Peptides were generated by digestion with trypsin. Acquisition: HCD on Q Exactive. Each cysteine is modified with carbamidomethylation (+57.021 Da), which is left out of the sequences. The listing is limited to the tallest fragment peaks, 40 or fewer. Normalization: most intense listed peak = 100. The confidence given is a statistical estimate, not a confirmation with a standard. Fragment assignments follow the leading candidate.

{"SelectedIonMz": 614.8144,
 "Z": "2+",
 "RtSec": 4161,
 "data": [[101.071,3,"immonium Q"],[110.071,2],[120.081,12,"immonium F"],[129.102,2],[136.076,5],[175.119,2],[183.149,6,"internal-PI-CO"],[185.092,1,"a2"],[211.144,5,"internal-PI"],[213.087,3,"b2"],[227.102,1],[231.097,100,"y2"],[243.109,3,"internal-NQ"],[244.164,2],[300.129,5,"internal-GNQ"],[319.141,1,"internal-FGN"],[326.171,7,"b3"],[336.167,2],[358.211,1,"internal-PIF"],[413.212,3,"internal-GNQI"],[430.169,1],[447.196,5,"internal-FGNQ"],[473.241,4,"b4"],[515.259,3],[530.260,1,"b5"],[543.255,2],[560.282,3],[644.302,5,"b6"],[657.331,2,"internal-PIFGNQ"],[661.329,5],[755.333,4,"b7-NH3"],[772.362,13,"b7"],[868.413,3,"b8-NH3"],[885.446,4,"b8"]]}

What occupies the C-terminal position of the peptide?
D (aspartate).

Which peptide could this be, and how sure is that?
DPIFGNQIIPD (confidence 99%)

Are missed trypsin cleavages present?
None.

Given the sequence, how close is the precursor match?
With a calculated m/z of 614.8141, the error comes to +0.6 ppm.